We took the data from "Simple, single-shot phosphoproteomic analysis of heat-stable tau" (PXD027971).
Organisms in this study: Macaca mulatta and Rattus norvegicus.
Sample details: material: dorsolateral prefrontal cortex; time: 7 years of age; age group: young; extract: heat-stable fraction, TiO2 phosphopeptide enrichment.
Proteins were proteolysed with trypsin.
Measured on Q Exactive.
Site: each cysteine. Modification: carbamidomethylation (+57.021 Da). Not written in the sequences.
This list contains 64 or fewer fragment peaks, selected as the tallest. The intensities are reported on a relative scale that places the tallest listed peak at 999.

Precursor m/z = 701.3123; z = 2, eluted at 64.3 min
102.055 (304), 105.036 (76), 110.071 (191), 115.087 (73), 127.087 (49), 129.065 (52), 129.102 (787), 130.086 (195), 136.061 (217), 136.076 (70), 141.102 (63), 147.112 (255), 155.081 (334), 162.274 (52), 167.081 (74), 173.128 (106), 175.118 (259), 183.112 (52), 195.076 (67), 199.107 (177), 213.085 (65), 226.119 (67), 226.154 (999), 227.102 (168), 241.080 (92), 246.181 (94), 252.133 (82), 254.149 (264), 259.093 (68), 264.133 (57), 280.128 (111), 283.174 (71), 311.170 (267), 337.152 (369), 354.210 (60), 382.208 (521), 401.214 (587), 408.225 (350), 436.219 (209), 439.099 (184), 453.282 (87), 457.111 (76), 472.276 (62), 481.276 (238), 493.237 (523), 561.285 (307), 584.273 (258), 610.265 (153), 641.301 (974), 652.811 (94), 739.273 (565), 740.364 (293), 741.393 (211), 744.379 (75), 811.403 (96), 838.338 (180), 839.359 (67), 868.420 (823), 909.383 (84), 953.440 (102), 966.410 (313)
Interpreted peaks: Imm-E = 102.06 | int(GA) = 129.07 | a2 = 155.08 | y1 = 175.12 | int(PE-CO) = 199.11 | int(APG) = 226.12 | int(PE) = 227.10 | a3 = 252.13 | int(PGV) = 254.15 | b3 = 280.13 | int(PGVG) = 311.17 | b4 = 337.15 | int(PGVGA) = 382.21 | y3 = 401.21 | a5 = 408.23 | b5 = 436.22 | int(PGVGAV) = 481.28 | b6 = 493.24 | y13-H3PO4++ = 561.29 | y6-H3PO4 = 584.27 | y13++ = 610.27 | y7-H3PO4 = 641.30 | y7 = 739.27 | y8-H3PO4 = 740.36 | y9-H3PO4 = 811.40 | y8 = 838.34 | y10-H3PO4 = 868.42 | y9 = 909.38 | y10 = 966.41
Matches: {"[-17.0265]-QAPGVGAVGGGS[+79.9663]PER": 0.99}
Molecular formula: C55H89N18O23P
Monoisotopic mass: 1400.6086 Da
Bond coverage: 9 of 14
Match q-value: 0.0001
Protein match: OTU domain-containing protein 5 (OTUD5, A0A1D5QBJ6)
Position in protein: 154-168
Taxon: Macaca mulatta
Precursor neutral mass: 1400.610 Da
Order taken from the database: Q1-A2, G9-S12, P13-E14